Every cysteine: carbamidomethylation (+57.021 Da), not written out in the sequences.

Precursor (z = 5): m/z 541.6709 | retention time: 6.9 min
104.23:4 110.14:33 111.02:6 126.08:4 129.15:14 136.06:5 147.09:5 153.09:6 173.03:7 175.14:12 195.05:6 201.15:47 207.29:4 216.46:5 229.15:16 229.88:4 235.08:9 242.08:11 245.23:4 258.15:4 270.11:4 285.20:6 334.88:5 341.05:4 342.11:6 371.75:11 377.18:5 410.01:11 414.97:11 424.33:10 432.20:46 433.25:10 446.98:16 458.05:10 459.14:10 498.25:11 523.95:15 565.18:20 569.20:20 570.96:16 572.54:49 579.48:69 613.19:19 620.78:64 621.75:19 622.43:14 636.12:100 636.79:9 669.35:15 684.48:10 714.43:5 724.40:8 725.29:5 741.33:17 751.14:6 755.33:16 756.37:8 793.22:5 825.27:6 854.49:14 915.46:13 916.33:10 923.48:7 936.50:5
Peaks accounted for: 110.14 is imm. H | 175.14 is y1 | 285.20 is y4 2+ | 424.33 is b11 3+ | 432.20 is y3 | 433.25 is y3 13C | 523.95 is y8 2+ | 569.20 is y4 | 572.54 is y9 2+ | 579.48 is b10 2+ | 620.78 is y10 2+ | 636.12 is b11 2+ | 669.35 is y11 2+ | 684.48 is b12 2+ | 755.33 is y6 | 756.37 is y6 13C | 915.46 is y7 | 923.48 is b8
Leading candidate: KTVTIENHPHLPPPPMCSVHPCR
Reliability: 0.99
Mods: only the fixed ones; Chemical formula: C117H186N36O32S3; Monoisotopic mass: 2703.3196 Da; Bond coverage: 12 of 22; Order not shown by the fragments: K1-H8, P9-H10, S18-V19, P21-C22

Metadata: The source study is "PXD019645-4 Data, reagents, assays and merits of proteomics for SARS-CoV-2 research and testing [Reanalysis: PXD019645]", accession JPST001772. Enzymatic digestion was performed using trypsin. Measured on Orbitrap Fusion Lumos. MS2 resolution: low (0.5 m/z tolerance).